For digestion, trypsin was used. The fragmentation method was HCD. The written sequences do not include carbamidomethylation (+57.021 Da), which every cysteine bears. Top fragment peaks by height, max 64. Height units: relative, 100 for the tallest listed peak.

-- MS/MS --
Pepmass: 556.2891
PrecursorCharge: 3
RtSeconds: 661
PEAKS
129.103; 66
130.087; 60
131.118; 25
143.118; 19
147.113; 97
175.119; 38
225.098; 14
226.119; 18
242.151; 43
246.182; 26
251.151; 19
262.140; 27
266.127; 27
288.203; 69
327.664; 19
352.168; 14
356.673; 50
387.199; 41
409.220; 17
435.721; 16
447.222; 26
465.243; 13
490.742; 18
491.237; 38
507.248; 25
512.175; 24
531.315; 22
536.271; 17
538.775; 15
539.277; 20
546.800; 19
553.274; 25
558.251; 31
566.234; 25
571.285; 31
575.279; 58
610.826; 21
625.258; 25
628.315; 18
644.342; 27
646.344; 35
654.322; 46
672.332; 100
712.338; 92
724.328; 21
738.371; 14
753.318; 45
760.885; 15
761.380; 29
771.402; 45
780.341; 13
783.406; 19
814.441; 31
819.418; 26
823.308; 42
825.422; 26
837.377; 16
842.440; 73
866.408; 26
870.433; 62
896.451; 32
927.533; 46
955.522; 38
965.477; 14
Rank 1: RTEPSTVAIHQANDK
Confidence: 0.99
Lower-ranked matches: none
Modified residues: none
Chemical formula: C69H115N23O25
Theoretical neutral mass: 1665.8434 Da
Precursor mass error: +1.2 ppm
Intensity explained: 56%
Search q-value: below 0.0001
Order not shown by the fragments: R1-E3, P4-S5
Peak annotations:
129.103 → y1-H2O
130.087 → y1-NH3
147.113 → y1
251.151 → int. IH
262.140 → y2
266.127 → int. HQ
327.664 → b6-H2O²⁺
356.673 → y6²⁺
387.199 → b3
447.222 → y4
546.800 → b10²⁺
553.274 → b5-H2O
558.251 → y5-NH3
571.285 → b5
575.279 → y5
610.826 → b11²⁺
644.342 → a6
646.344 → b12²⁺
654.322 → b6-H2O
672.332 → b6
712.338 → y6
760.885 → b14²⁺
771.402 → b7
814.441 → a8
825.422 → y7
842.440 → b8
927.533 → a9
955.522 → b9